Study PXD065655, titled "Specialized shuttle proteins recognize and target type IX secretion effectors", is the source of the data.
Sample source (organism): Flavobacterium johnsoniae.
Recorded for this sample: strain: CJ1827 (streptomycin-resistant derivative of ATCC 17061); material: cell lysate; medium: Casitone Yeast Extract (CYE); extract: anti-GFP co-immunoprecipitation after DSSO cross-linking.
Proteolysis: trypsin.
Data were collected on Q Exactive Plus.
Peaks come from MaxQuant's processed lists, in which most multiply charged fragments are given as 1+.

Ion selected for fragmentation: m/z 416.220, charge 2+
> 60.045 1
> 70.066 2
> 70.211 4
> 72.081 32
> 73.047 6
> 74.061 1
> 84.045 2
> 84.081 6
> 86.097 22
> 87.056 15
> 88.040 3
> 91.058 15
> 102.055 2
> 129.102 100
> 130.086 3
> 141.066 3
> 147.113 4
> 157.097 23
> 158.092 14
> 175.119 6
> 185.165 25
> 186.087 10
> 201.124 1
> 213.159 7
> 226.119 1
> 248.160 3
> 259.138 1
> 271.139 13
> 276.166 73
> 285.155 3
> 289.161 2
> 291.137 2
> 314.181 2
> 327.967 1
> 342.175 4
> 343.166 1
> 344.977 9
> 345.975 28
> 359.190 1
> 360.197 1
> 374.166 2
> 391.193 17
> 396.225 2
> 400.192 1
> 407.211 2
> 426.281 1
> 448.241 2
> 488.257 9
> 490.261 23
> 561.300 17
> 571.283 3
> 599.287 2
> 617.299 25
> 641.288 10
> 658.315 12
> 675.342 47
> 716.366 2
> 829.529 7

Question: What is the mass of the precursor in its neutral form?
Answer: Evaluating 2 × (m/z − 1.00728) gives 830.425 Da.

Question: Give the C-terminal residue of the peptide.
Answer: R = arginine.

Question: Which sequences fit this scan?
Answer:
1. GVNAVDTR, probability 99%

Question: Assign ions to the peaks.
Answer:
175.119: y(1)
276.166: y(2)
391.193: y(3)
490.261: y(4)
561.300: y(5)
675.342: y(6)
157.097: b(2)
271.139: b(3)
342.175: b(4)
158.092: y(1)-NH3
259.138: y(2)-NH3
374.166: y(3)-NH3
658.315: y(6)-NH3
129.102: a(2)
314.181: a(4)
407.211: precursor-H2O++
186.087: int NA
285.155: int VNA
72.081: imm(V)
74.061: imm(T)
87.056: imm(N)
88.040: imm(D)

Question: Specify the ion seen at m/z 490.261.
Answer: At m/z 490.261 the ion is y(4), which denotes the last 4 residues (VDTR), charge 1+.

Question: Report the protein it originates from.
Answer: Thrombospondin type 3 repeat-containing protein (SAMN05444388_109118, A0A1M5S404), residues 33 to 40 (not unique: other genes encoding it, 2).

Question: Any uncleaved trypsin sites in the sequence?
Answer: Zero.